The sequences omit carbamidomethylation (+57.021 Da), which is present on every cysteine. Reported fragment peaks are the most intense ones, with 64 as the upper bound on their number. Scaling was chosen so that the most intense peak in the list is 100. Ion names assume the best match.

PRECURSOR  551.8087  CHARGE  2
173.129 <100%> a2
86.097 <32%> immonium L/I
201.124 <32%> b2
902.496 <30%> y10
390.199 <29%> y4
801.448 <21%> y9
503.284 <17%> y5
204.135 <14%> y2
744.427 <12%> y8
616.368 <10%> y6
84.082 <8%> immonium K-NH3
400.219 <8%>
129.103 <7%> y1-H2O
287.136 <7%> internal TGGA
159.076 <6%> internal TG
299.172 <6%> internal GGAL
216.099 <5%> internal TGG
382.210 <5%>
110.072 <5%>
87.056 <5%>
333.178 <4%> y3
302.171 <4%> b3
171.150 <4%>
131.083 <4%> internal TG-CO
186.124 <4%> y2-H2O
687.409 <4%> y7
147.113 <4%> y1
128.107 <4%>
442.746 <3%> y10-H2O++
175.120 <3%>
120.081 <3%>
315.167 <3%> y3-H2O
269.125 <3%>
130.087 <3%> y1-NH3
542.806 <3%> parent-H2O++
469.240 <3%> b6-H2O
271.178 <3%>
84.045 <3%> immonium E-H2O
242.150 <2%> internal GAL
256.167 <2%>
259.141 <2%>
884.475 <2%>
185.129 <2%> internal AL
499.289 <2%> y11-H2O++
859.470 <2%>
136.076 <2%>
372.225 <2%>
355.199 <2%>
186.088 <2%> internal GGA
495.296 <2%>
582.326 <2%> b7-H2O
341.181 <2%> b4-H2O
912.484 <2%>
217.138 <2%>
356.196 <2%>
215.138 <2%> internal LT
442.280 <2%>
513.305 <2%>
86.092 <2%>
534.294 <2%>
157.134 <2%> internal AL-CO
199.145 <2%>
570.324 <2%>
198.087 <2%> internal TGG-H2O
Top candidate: SLTGGALIGEGK (0.99)
Modifications: none
Molecular formula: C47H83N13O17
Calculated monoisotopic mass: 1101.6030 Da
Error: -0.1 ppm
Share of listed intensity explained: 84%
Protein match: Thioesterase domain-containing protein (FUG_LOCUS580607, A0A2H3GAM9)
Organism: Gibberella zeae
Observed mass: 1101.603 Da
Order not fixed by the main ion series: S1-L2

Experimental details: Sample origin: Fusarium graminearum. Experimental condition: extract: stress granule-enriched fraction. The sample was digested using trypsin. Acquisition was done on Q Exactive.